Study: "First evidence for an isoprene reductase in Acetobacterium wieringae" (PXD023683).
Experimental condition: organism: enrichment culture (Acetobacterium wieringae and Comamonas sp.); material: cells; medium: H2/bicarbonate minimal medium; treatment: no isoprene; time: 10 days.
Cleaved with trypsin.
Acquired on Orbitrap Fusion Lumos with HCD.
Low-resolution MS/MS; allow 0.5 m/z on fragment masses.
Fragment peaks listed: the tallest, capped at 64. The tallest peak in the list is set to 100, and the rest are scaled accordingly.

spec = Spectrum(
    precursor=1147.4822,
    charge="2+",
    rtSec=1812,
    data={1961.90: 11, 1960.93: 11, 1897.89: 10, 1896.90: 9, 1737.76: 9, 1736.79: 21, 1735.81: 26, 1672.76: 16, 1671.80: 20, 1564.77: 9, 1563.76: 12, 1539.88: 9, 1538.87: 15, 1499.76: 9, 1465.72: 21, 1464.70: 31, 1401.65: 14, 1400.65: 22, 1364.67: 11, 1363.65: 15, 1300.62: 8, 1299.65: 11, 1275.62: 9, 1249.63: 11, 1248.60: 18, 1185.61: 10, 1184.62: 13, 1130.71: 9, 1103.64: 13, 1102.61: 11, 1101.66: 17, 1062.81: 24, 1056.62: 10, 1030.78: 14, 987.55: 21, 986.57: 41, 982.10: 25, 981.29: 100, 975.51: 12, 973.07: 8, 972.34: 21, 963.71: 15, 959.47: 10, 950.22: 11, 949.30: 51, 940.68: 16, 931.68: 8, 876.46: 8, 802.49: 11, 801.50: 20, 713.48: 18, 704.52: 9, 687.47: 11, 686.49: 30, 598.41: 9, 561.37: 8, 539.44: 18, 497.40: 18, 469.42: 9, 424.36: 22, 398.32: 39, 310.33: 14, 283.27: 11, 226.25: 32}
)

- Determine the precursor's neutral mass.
  2292.950 Da = 2 × (m/z − 1.00728).

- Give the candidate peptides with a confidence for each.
  VAYPQGDVTDM[+15.9949]DGQDFDNYK
Posterior probability: 0.99

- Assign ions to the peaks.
  310.33 → y2
424.36 → y3
539.44 → y4
598.41 → b6-18
686.49 → y5
687.47 → y5 13C
713.48 → b7-18
801.50 → y6
802.49 → y6 13C
931.68 → b9
981.29 → y17^2
986.57 → y8
987.55 → y8 13C
1062.81 → y18^2
1101.66 → y9
1102.61 → y9 13C
1248.60 → y10
1249.63 → y10 13C
1363.65 → y11
1364.67 → y11 13C
1464.70 → y12
1465.72 → y12 13C
1563.76 → y13
1564.77 → y13 13C
1735.81 → y15
1736.79 → y15 13C
1960.93 → y17
1961.90 → y17 13C

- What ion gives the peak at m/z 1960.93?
  m/z 1960.93, ion y17, the last 17 residues (PQGDVTDMDGQDFDNYK), charge 1+.

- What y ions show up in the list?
  y2, y3, y4, y5, y6, y8, y9, y10, y11, y12, y13, y15, y17 and y18.

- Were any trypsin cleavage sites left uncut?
  Zero missed sites.